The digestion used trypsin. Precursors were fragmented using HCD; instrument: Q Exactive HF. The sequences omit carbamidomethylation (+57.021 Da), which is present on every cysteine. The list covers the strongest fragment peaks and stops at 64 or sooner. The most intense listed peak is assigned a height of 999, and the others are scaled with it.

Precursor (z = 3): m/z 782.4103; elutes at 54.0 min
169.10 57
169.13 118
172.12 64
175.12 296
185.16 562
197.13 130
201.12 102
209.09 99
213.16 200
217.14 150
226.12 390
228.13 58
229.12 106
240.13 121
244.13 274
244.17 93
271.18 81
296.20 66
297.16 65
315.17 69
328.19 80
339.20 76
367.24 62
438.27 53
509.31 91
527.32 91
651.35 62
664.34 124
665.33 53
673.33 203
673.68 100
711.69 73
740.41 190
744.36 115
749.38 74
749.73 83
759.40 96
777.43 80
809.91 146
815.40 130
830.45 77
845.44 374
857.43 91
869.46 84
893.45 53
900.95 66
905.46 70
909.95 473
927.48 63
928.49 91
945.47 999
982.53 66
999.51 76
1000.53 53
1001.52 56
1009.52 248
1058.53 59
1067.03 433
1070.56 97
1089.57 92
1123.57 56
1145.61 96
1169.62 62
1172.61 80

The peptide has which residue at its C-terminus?
Arginine, i.e. R.

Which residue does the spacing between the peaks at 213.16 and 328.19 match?
Difference 115.03, in line with aspartate (D) (residue mass 115.03).

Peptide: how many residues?
Residues: 20.

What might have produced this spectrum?
VLDKAEATSERYIEGTFFLR [99%]

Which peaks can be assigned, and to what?
175.12  y1
185.16  a2
201.12  internal LD-CO
213.16  b2
229.12  internal LD
244.13  internal DK
271.18  y2-NH3
315.17  internal DKA
328.19  b3
438.27  b4-H2O
509.31  b5-H2O
527.32  b5
651.35  y10²⁺
711.69  y18³⁺
740.41  y6
759.40  y12²⁺
809.91  y13²⁺
845.44  y14²⁺
869.46  y7
900.95  y15-H2O²⁺
909.95  y15²⁺
945.47  y16²⁺
982.53  y8
1009.52  y17²⁺
1058.53  y18-NH3²⁺
1067.03  y18²⁺
1123.57  y19²⁺
1145.61  y9